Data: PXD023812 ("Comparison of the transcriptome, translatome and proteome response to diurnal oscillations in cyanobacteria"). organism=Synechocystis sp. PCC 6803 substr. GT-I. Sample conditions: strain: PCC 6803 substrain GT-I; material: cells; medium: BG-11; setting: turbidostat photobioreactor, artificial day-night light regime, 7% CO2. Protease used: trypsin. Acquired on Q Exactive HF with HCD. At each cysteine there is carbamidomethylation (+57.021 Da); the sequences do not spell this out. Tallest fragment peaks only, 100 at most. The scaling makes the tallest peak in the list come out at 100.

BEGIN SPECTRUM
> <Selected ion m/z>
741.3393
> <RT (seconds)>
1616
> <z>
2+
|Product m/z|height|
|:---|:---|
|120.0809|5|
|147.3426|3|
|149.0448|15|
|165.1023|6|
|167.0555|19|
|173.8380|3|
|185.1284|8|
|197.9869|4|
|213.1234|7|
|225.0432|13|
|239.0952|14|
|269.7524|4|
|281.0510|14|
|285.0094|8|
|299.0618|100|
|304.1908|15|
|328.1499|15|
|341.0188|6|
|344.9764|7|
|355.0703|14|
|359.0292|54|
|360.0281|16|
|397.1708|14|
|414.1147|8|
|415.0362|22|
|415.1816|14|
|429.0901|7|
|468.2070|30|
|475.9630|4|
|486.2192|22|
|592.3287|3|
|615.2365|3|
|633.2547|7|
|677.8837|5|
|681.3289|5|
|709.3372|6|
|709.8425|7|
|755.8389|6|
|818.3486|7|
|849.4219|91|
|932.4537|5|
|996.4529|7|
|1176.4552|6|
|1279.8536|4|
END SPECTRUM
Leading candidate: [+26.0157]-VSDSAM[+15.9949]PAGNYATR
Match probability: 40%
Labelled peaks:
| m/z | ion |
|---|---|
| 185.1284 | a2 |
| 213.1234 | b2 |
| 328.1499 | b3 |
| 397.1708 | b4-H2O |
| 415.1816 | b4 |
| 468.2070 | b5-H2O |
| 486.2192 | b5 |
| 633.2547 | b6 |
| 681.3289 | y6 |
| 709.3372 | precursor-CH4SO++ |
| 709.8425 | precursor-CH4SO++ M+1 |
| 849.4219 | y8 |
| 932.4537 | y9-CH4SO |
| 996.4529 | y9 |